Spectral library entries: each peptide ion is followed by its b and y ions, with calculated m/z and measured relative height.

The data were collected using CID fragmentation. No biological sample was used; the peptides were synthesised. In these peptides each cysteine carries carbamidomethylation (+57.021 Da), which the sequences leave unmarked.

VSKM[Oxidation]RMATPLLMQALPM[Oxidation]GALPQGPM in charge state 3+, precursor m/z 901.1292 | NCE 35
461.236 10 b8^2
529.244 120 y5
566.304 20 b10^2
622.846 50 b11^2
642.328 20 y6
688.367 60 b12^2
713.365 90 y7
749.380 10 b6
752.396 100 b13^2
770.387 100 y8
787.914 999 b14^2
820.417 60 b7
844.456 280 b15^2
892.983 20 b16^2
917.422 10 y9
966.501 20 b17^2
1014.475 130 y10
1030.530 60 b19^2
1087.072 450 b20^2
1127.559 40 y11
1131.601 40 b10
1199.628 140 b22^2
1228.138 220 b23^2
1276.665 20 b24^2
1326.654 20 y13
1457.695 10 y14
1574.822 30 b14

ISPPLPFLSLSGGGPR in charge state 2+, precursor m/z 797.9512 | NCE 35
508.313 20 b5
697.893 999 y14^2
741.409 30 y15^2
1087.589 70 y11
1297.726 10 y13

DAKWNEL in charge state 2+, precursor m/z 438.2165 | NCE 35
132.102 150 y1
187.071 140 b2
261.145 40 y2
308.148 10 b5^2
315.166 80 b3
372.669 500 b6^2
375.187 40 y3
380.703 40 y6^2
501.246 40 b4
561.267 110 y4
615.289 110 b5
689.362 260 y5
744.331 999 b6

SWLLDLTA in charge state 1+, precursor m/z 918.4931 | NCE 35
387.203 50 b3
500.287 70 b4
532.298 60 y5
615.314 170 b5
645.382 110 y6
728.398 729 b6
829.445 999 b7
831.461 60 y7

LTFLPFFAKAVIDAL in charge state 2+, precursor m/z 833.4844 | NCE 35
318.166 40 y3
362.207 120 b3
431.250 80 y4
474.282 10 y9^2
475.292 220 b4
530.318 40 y5
568.829 30 b10^2
572.344 30 b5
596.342 90 y11^2
601.356 40 y6
618.363 90 b11^2
652.884 70 y12^2
674.905 110 b12^2
719.413 80 b6
726.419 70 y13^2
729.451 100 y7
732.419 500 b13^2
767.937 609 b14^2
776.942 270 y14^2
800.488 80 y8
866.481 70 b7
937.518 90 b8
947.556 100 y9
1065.613 60 b9
1094.625 40 y10
1136.650 80 b10
1191.677 999 y11
1235.719 400 b11
1304.761 60 y12
1348.803 300 b12
1451.830 20 y13
1463.830 40 b13
1534.867 10 b14

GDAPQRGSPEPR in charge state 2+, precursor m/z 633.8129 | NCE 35
272.172 70 y2
547.789 999 y10^2
625.305 30 b6
995.454 80 b10

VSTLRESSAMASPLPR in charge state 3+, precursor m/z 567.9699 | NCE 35
175.119 25 y1
193.132 25 y3^2
241.658 125 y4^2
272.172 125 y2
285.174 87 y5^2
320.692 25 y6^2
385.256 50 y3
386.213 87 y7^2
387.211 37 b7^2
421.731 37 y8^2
430.727 25 b8^2
465.247 25 y9^2
466.246 175 b9^2
482.309 999 y4
508.763 100 y10^2
531.766 462 b10^2
557.341 75 b5
573.285 12 y11^2
610.801 587 b12^2
640.378 437 y6
659.327 25 b13^2
686.383 25 b6
707.877 37 y13^2
715.869 62 b14^2
758.401 162 y14^2
764.395 37 b15^2
771.418 137 y7
773.415 37 b7
801.917 25 y15^2
842.455 25 y8
860.447 50 b8
931.484 162 b9
1062.525 62 b10
1133.562 37 b11
1220.594 25 b12